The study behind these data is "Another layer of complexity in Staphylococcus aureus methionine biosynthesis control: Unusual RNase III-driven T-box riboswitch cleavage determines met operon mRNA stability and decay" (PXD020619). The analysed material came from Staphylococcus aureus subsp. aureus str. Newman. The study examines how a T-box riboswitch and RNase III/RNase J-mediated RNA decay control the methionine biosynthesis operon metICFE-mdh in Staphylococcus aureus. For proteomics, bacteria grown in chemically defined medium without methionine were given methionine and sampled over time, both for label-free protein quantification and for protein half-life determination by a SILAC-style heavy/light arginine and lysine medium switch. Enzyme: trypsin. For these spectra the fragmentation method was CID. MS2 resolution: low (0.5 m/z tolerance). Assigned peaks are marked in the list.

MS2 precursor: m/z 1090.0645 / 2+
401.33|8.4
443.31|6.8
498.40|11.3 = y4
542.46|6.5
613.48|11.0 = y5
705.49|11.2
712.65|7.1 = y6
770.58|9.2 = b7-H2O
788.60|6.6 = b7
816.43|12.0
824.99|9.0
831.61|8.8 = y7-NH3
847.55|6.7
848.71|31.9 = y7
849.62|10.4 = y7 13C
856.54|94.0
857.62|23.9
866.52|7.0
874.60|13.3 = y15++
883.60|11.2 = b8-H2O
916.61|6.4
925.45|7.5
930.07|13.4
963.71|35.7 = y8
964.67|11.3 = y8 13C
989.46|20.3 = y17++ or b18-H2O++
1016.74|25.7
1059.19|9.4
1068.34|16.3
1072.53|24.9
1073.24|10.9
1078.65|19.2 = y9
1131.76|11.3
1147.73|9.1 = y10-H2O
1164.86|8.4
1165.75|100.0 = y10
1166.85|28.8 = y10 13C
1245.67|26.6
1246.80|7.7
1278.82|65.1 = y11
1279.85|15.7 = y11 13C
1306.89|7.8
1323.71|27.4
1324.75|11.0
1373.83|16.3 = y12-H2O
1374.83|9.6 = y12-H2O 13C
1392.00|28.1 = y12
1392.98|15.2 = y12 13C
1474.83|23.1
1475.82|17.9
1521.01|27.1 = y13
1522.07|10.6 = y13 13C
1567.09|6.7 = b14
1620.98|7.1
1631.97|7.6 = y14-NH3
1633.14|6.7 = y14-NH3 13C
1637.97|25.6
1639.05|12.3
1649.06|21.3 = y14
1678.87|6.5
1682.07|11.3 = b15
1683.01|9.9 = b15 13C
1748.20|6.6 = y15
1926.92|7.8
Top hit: TTTQVQELISDDK[Label:13C(6)15N(2)]VDEIAR[Label:13C(6)15N(4)]
Confidence in the match: 99%
Modifications: a heavy SILAC label on K13 and a heavy SILAC label on R19; Monoisotopic mass: 2178.1135 Da; Explained intensity: 55%; From protein: DNA repair protein RecN (recN, A0A0H3KCW4); Protein positions: 515-533; Species: Staphylococcus aureus